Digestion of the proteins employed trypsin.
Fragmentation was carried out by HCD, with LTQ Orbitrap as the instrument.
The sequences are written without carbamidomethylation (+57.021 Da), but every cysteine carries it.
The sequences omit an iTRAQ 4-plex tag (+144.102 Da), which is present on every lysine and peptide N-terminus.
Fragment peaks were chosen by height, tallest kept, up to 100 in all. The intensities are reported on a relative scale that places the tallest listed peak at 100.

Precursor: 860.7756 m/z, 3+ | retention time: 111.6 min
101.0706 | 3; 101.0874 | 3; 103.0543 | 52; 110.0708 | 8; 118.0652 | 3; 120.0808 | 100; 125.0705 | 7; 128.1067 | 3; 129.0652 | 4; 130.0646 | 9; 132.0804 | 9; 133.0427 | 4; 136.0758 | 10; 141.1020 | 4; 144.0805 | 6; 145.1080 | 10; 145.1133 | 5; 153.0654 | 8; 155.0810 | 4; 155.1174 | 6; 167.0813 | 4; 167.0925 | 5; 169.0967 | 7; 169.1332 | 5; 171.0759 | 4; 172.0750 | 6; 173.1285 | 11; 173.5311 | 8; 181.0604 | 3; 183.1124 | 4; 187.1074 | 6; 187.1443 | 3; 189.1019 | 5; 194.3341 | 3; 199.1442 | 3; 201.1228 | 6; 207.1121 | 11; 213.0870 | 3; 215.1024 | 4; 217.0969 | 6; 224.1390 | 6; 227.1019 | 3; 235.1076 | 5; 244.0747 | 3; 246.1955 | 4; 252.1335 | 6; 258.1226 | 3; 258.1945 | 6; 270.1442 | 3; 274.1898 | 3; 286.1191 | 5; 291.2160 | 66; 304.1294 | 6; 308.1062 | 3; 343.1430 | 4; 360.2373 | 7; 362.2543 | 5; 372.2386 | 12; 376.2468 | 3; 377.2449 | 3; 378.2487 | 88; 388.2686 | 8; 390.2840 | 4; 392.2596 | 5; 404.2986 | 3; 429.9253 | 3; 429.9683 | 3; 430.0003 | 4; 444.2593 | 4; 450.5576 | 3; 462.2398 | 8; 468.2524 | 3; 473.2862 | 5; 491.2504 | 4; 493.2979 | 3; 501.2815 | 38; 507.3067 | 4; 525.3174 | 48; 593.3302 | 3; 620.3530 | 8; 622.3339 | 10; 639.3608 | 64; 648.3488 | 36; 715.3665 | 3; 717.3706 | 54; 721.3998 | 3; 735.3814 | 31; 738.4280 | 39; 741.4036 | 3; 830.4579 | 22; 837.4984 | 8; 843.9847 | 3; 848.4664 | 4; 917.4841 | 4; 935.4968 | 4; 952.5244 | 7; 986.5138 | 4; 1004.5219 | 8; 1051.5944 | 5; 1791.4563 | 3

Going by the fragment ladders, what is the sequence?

Given a precursor m/z of 860.7756 and a charge of 3+, the neutral mass equals 2579.305 Da.

Stepping through the y ions from the C-terminus, beginning from water plus a proton (19.018):
y1 291.2160: +272.1982 = K(+144.10)
y2 378.2487: +87.0327 = S
y3 525.3174: +147.0687 = F
y4 639.3608: +114.0434 = N
y5 738.4280: +99.0672 = V
y6 837.4984: +99.0704 = V
y7 952.5244: +115.0260 = D
y8 1051.5944: +99.0700 = V
Gap between the last y ion and the whole peptide (MH+): 1528.72 = a gap that this step does not resolve

Beginning at a proton (1.007), read the b ions from the N-terminus:
b1 258.1945: +257.1872 = L/I with the terminal +144.10
b2 372.2386: +114.0441 = N
b3 501.2815: +129.0429 = E
b4 648.3488: +147.0673 = F
b5 735.3814: +87.0326 = S
b6 848.4664: +113.0850 = L/I
b7 935.4968: +87.0304 = S

Across the two ladders, b 935.4968 to the complement of y 1051.5944: 594.23 = a gap that this step does not resolve

Together the steps give LNEFSLS{594.23}VDVVNFSK, with each open stretch written as its mass. Leu and Ile weigh the same, so both are written L.

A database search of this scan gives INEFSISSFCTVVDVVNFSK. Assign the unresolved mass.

594.23 = SFC(cam)TV (calculated 594.247)
Its calculated mass is 2579.319 Da, and the precursor gives 2579.305.

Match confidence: 0.99
Annotation:
120.0808: imm(F)
378.2487: y2+
291.2160: y1+
639.3608: y4+
717.3706: b5-H2O+
525.3174: y3+
738.4280: y5+
501.2815: b3+
648.3488: b4+
735.3814: b5+
830.4579: b6-H2O+
372.2386: b2+
173.1285: int(SI-CO)
207.1121: int(FS-CO)
622.3339: y4-NH3+
620.3530: a4+
837.4984: y6+
1004.5219: b8-H2O+
360.2373: y2-H2O+
952.5244: y7+
187.1074: int(VD-CO)
258.1945: b1+
217.0969: int(FS-H2O)
201.1228: int(SI)
473.2862: a3+
1051.5944: y8+
235.1076: int(FS)
215.1024: int(VD)
917.4841: b7-H2O+
507.3067: y3-H2O+
935.4968: b7+
183.1124: int(SI-H2O)
133.0427: imm(C(cam))
848.4664: b6+
274.1898: y1-NH3+
308.1062: int(FC)
721.3998: y5-NH3+
199.1442: int(VV)
468.2524: y7-NH3++